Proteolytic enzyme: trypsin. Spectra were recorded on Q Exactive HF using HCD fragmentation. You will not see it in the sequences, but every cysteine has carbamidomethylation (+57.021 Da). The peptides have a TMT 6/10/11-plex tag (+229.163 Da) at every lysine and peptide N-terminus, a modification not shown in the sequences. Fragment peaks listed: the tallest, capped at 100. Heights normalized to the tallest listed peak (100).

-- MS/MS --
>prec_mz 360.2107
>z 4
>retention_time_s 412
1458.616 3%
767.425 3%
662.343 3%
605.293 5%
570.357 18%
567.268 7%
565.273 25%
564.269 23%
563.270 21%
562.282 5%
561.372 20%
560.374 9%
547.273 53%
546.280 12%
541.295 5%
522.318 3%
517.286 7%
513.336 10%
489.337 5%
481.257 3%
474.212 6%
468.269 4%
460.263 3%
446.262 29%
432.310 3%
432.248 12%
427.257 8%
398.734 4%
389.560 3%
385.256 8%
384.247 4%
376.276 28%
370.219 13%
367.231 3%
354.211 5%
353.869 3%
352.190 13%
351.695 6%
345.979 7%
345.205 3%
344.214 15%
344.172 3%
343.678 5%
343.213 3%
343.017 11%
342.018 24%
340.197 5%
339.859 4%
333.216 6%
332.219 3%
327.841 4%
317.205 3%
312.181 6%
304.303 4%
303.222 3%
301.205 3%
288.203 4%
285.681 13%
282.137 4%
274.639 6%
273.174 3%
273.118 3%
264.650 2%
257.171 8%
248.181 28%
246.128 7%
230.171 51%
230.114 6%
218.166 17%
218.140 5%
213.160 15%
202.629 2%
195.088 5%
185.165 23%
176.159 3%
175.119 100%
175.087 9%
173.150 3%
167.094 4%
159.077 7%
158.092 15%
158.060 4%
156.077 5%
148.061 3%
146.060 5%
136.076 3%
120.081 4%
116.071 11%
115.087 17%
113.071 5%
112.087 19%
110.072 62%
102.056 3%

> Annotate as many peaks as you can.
{"imm(E)": 102.056, "imm(H)": 110.072, "tag ion": 230.171, "y2^2": 257.171, "y3^2": 285.681, "a1": 303.222, "y4^2": 354.211, "y1": 376.276, "y2": 513.336, "b3": 517.286, "y3": 570.357}

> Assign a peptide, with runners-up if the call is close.
TGETIHGHK, probability 0.90

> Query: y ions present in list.
y1, y2, y3 and y4.